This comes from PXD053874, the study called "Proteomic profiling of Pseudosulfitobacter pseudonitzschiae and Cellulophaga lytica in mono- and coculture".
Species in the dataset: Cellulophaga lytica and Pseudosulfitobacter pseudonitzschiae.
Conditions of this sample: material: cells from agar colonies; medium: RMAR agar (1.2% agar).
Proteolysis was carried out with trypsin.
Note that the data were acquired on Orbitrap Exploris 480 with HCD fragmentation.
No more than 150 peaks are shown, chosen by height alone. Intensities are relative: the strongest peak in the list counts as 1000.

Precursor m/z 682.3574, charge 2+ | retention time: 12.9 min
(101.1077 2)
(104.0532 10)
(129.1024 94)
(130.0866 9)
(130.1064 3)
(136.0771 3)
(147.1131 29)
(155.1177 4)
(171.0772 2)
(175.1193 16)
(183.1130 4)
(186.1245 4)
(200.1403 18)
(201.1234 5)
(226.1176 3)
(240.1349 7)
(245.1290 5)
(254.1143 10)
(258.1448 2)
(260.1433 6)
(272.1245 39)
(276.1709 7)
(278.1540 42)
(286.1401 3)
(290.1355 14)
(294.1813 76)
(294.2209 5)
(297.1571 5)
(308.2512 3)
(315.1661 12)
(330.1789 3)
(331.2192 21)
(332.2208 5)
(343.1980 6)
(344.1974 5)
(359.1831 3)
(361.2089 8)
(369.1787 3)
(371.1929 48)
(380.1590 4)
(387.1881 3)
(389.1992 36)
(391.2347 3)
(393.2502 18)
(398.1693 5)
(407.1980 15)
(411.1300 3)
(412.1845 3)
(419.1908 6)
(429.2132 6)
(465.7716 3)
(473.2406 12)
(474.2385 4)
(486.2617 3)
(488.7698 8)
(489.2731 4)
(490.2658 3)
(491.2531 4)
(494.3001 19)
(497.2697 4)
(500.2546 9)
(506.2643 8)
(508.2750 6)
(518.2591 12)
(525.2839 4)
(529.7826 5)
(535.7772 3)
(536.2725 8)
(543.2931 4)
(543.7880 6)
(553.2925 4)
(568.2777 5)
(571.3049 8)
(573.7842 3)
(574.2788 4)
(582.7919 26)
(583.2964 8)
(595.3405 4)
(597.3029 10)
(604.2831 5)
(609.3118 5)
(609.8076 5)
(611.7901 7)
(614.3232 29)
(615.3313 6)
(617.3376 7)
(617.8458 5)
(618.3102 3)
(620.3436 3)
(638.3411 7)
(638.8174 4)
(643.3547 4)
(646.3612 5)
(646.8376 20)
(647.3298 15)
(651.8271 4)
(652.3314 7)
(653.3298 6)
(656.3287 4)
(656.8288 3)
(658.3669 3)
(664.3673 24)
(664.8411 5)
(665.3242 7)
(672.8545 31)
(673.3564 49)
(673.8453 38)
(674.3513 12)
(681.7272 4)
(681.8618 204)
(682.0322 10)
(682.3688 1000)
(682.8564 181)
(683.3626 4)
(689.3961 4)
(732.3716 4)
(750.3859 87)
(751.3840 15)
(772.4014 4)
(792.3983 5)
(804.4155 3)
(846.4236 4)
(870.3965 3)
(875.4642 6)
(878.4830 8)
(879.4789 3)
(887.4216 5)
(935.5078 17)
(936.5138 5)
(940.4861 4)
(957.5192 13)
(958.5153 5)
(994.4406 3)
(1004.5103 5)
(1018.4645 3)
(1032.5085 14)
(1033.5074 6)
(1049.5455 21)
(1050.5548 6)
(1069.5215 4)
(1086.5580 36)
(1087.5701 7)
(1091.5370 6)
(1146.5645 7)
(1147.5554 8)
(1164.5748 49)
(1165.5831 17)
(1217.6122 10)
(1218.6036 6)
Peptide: AKDNGKPFVEMK
Chance of being right: 0.99
Error: +2.7 ppm; Backbone bonds with an ion: 10 of 11; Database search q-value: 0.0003; Measured neutral mass: 1362.700 Da
Annotation: 101.1077 -> imm(K); 104.0532 -> imm(M); 129.1024 -> y1-H2O; 130.0866 -> y1-NH3; 130.1064 -> y1-H2O 13C; 147.1131 -> y1; 183.1130 -> b2-NH3; 186.1245 -> internal GK; 200.1403 -> b2; 245.1290 -> internal PF; 260.1433 -> y2-H2O; 278.1540 -> y2; 297.1571 -> b3-H2O; 315.1661 -> b3; 344.1974 -> internal PFV; 407.1980 -> y3; 412.1845 -> b4-NH3; 429.2132 -> b4; 473.2406 -> internal PFVE; 506.2643 -> y4; 525.2839 -> y9²⁺; 543.7880 -> b10²⁺; 573.7842 -> y10-H2O²⁺; 574.2788 -> y10-NH3²⁺; 582.7919 -> y10²⁺; 583.2964 -> y10²⁺ 13C; 597.3029 -> b6-NH3; 604.2831 -> internal PFVEM; 609.3118 -> b11²⁺; 614.3232 -> b6; 615.3313 -> b6 13C; 646.8376 -> y11²⁺; 673.3564 -> precursor-H2O²⁺; 673.8453 -> precursor-NH3²⁺; 674.3513 -> precursor-NH3²⁺ 13C; 732.3716 -> y6-H2O; 750.3859 -> y6; 751.3840 -> y6 13C; 878.4830 -> y7; 879.4789 -> y7 13C; 935.5078 -> y8; 936.5138 -> y8 13C; 940.4861 -> b9-NH3; 957.5192 -> b9; 958.5153 -> b9 13C; 1032.5085 -> y9-NH3; 1033.5074 -> y9-NH3 13C; 1049.5455 -> y9; 1050.5548 -> y9 13C; 1069.5215 -> b10-NH3; 1086.5580 -> b10; 1087.5701 -> b10 13C; 1146.5645 -> y10-H2O; 1147.5554 -> y10-NH3; 1164.5748 -> y10; 1165.5831 -> y10 13C; 1217.6122 -> b11